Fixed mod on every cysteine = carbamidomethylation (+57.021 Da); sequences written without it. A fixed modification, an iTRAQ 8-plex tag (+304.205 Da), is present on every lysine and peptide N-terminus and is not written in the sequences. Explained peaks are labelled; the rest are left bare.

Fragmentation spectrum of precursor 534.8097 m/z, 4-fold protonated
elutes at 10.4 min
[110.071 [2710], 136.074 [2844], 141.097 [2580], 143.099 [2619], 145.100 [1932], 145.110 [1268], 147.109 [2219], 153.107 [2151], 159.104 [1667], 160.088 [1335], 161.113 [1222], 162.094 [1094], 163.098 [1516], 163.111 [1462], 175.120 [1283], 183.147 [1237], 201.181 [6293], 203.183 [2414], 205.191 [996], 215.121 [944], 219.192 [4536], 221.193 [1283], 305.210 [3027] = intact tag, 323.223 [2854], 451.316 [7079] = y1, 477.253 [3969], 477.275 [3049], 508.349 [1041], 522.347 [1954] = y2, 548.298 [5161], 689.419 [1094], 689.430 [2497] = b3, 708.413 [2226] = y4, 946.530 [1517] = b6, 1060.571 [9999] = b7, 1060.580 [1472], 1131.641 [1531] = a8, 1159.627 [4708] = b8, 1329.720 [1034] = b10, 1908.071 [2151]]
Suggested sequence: RIN(+0.98)GEANVVAVN(+0.98)AAK
P(correct): 0.95
Lower-ranked matches: none close
Mods: deamidation on N3 and deamidation on N12; Formula: C78[13C]14H158N26[15N]2O29; Precursor mass error: -2.9 ppm; Matched intensity: 35%; Cleavages seen: 8 of 14; Protein match: NAD-dependent epimerase/dehydratase domain-containing protein (Ahy_Scaffold1g107400, A0A444WVP5); Location: 144-158; Protein's organism: Arachis hypogaea

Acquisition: The sample material stems from Arachis hypogaea. Experimental condition: run type: fraction series; material: shell; extract: high-pH reversed-phase peptide fraction; itraq channels: mixed treatment conditions. Proteins were cut into peptides with trypsin. Instrument used: TripleTOF 5600.